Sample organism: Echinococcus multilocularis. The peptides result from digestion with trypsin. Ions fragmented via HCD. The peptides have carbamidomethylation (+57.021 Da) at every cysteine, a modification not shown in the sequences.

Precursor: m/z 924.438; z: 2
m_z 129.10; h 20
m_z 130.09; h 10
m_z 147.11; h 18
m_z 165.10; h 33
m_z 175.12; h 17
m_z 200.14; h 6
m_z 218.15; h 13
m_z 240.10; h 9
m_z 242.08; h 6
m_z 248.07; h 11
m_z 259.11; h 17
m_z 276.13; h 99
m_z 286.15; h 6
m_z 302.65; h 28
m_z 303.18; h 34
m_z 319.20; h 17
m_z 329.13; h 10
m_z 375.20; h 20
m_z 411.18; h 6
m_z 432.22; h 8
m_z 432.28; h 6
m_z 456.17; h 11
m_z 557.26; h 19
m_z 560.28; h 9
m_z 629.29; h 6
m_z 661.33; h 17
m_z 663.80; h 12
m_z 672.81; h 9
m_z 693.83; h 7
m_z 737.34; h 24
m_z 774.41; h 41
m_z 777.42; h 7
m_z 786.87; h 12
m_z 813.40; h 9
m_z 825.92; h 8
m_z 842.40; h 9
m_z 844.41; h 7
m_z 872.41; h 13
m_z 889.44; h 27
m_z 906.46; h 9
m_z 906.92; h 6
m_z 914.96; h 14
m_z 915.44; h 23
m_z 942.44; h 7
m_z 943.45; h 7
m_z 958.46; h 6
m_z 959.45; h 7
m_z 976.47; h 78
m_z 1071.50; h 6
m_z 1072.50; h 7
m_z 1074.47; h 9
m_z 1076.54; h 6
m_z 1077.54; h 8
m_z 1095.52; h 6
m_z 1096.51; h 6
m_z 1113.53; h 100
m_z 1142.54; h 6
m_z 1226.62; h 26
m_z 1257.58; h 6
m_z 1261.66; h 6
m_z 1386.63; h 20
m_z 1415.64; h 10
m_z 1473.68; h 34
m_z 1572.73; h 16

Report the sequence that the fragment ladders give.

From precursor m/z 924.438 and charge 2+, the neutral mass comes to 1846.861 Da.

y-ion ladder, read starting at the C-terminus, from H2O plus a proton (19.018):
y1 175.12: +156.10 = R
y2 303.18: +128.06 = Q
y3 432.22: +129.04 = E
y4 560.28: +128.06 = Q
y5 661.33: +101.05 = T
y6 774.41: +113.08 = L/I
y7 889.44: +115.03 = D
y8 976.47: +87.03 = S
y9 1113.53: +137.06 = H
y10 1226.62: +113.09 = L/I
y11 1386.63: +160.01 = C(+57.02)
y12 1473.68: +87.05 = S
Gap between the last y ion and the whole peptide (MH+): 374.19 = a stretch that the mass alone does not identify

Reading the b ions from the N-terminus, with a proton (1.007) as the start:
b2 276.13: +275.12 = possibly F + Q, or K + M(+15.99)
b3 375.20: +99.07 = V
b? 872.41: +497.21 = a stretch that the mass alone does not identify
b? 1074.47: +202.06 = possibly A + M, or D + S

Combined: {275.12}VSCLHSDLTQEQR. These steps give only the mass of each gap. L stands for leucine or isoleucine, which have the same mass.

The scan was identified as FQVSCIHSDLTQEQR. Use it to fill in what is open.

275.12 = FQ (calculated 275.127)
Its calculated mass is 1846.863 Da, and the precursor gives 1846.861.

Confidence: near certain
Identified fragments: y1 = 175.12 | y2 = 303.18 | y3 = 432.22 | y4 = 560.28 | y5 = 661.33 | y6 = 774.41 | y7 = 889.44 | y8 = 976.47 | y9 = 1113.53 | y10 = 1226.62 | y11 = 1386.63 | y11 2+ = 693.83 | y12 = 1473.68 | y12 2+ = 737.34 | y13 2+ = 786.87 | b2 = 276.13 | b3 = 375.20 | b7 = 872.41 | b9 = 1074.47 | y2-NH3 = 286.15 | y8-H2O = 958.46 | y9-H2O = 1095.52 | y9-NH3 = 1096.51 | y14-NH3 2+ = 842.40 | b2-NH3 = 259.11 | a7 = 844.41 | int(SC) = 248.07 | int(CIH) = 411.18 | y8-H2O isotope = 959.45